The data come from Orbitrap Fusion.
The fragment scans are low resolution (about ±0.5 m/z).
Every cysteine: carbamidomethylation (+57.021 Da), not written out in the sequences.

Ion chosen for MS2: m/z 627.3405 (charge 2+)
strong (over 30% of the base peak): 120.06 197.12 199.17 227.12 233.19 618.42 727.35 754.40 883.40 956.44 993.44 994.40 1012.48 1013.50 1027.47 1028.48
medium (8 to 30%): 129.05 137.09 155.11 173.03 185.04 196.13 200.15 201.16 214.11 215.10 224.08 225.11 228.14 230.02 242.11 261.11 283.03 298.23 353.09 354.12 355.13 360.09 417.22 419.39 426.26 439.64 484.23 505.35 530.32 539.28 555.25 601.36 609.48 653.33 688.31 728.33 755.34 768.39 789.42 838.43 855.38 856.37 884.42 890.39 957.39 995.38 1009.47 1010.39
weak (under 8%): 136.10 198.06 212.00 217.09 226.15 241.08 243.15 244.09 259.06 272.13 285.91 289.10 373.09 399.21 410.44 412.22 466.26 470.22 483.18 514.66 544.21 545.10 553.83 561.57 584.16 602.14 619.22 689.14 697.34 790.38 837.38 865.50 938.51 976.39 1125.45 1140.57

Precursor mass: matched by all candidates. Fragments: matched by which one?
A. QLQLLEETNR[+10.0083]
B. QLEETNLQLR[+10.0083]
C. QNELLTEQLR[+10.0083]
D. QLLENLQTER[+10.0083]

B fits best.

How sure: 0.99
Fragment annotation:
185.04	y1
214.11	a2
224.08	b2-H2O
242.11	b2
298.23	y2
353.09	b3-H2O
426.26	y3
483.18	b4-NH3
539.28	y4
584.16	b5-NH3
601.36	b5
618.42	prec-H2O²⁺
653.33	y5
697.34	b6-H2O
754.40	y6
755.34	y6 isotope
865.50	y7-H2O
883.40	y7
884.42	y7 isotope
938.51	b8-H2O
956.44	b8
957.39	b8 isotope
1012.48	y8
1013.50	y8 isotope